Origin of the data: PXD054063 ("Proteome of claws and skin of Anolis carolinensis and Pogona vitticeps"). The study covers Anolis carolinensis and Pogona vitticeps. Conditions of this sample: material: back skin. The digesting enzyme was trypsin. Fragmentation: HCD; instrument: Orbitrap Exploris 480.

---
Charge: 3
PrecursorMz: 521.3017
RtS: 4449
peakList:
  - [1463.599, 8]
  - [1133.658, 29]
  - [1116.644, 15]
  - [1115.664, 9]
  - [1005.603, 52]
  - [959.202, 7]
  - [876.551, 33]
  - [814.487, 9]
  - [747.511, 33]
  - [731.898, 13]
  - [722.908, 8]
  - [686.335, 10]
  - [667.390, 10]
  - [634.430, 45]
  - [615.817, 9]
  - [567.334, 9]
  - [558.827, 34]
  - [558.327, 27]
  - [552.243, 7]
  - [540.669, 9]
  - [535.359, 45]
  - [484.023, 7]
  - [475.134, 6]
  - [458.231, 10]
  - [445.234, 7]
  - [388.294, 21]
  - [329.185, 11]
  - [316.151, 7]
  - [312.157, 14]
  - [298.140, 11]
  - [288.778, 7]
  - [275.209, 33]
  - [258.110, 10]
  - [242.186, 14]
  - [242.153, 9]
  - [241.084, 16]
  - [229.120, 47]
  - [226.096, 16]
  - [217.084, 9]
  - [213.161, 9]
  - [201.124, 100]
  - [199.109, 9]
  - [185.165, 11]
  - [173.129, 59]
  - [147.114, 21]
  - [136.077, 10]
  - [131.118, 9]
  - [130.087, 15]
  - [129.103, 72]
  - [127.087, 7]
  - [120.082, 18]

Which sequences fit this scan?
VESLQEEIVFLKK
ID confidence: 0.99
Alternative assignments: none close

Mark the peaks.
147.114  y1+ +K
275.209  y2+ +K
388.294  y3+ +L
535.359  y4+ +F
634.430  y5+ +V
747.511  y6+ +I
876.551  y7+ +E
1005.603  y8+ +E
1133.658  y9+ +Q
567.334  y9++
667.390  y11++ +SL
731.898  y12++ +E
229.120  b2+ +VE
316.151  b3+ +S
686.335  b6+ +LQE
129.103  y1-H2O+
130.087  y1-NH3+
1115.664  y9-H2O+
1116.644  y9-NH3+
558.327  y9-H2O++
558.827  y9-NH3++
722.908  y12-H2O++
298.140  b3-H2O+
201.124  a2+
185.165  internal-IV-CO
213.161  internal-IV
217.084  internal-ES
242.186  internal-LK
258.110  internal-QE
329.185  internal-SLQ
120.082  Imm-F

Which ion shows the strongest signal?
The ion observed at m/z 201.124 is a2+. It represents the first 2 residues (VE), charge 1+, minus CO.

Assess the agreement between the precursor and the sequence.
The computed m/z is 521.2994; the error is therefore +4.5 ppm.